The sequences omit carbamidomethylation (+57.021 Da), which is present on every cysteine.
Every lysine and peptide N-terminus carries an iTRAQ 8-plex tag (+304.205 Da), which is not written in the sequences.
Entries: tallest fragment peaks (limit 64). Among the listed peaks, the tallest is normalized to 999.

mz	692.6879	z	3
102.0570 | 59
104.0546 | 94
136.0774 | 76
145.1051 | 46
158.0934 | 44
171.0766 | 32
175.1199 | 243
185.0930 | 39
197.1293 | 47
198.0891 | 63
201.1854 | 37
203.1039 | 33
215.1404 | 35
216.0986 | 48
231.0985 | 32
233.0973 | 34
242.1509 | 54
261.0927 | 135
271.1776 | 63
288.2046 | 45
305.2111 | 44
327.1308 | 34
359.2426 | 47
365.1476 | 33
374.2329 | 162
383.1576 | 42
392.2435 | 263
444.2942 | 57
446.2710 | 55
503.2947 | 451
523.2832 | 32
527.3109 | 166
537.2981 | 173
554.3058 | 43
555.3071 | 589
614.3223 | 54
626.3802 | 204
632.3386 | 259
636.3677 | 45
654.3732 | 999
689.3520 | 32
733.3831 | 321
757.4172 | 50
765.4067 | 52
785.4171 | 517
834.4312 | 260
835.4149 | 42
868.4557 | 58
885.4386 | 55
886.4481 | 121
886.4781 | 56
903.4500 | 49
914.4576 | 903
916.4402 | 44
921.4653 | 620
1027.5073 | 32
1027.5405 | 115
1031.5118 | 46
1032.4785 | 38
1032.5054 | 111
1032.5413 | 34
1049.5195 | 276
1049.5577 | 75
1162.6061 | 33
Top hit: SYVMEIQSTTEGSAIR, probability 99%
Mods: only the fixed ones | Chemical formula: C81[13C]7H146N23[15N]O31S | Mass error: -4.5 ppm | Matched intensity: 85% | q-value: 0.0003 | Order taken from the database: none
Matched peaks: 175.1199 [y1]; 288.2046 [y2]; 359.2426 [y3]; 446.2710 [y4]; 503.2947 [y5]; 632.3386 [y6]; 733.3831 [y7]; 834.4312 [y8]; 921.4653 [y9]; 1049.5195 [y10]; 1162.6061 [y11]; 392.2435 [b1]; 555.3071 [b2]; 654.3732 [b3]; 785.4171 [b4]; 914.4576 [b5]; 1027.5405 [b6]; 158.0934 [y1-NH3]; 271.1776 [y2-NH3]; 614.3223 [y6-H2O]; 903.4500 [y9-H2O]; 1031.5118 [y10-H2O]; 1032.5054 [y10-NH3]; 537.2981 [b2-H2O]; 636.3677 [b3-H2O]; 527.3109 [a2]; 626.3802 [a3]; 757.4172 [a4]; 185.0930 [internal TT-H2O]; 198.0891 [internal QS-H2O]; 203.1039 [internal TT]; 216.0986 [internal QS]; 231.0985 [internal TE]; 233.0973 [internal ME-CO]; 242.1509 [internal IQ]; 261.0927 [internal ME]; 104.0546 [imm(M)]; 136.0774 [imm(Y)]; 305.2111 [whole tag]

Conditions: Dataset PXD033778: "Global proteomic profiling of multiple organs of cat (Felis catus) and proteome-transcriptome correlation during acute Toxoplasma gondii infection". Sample origin: Felis catus. Recorded for this sample: time: 7 days post-infection. Digested with trypsin. Acquired on TripleTOF 5600.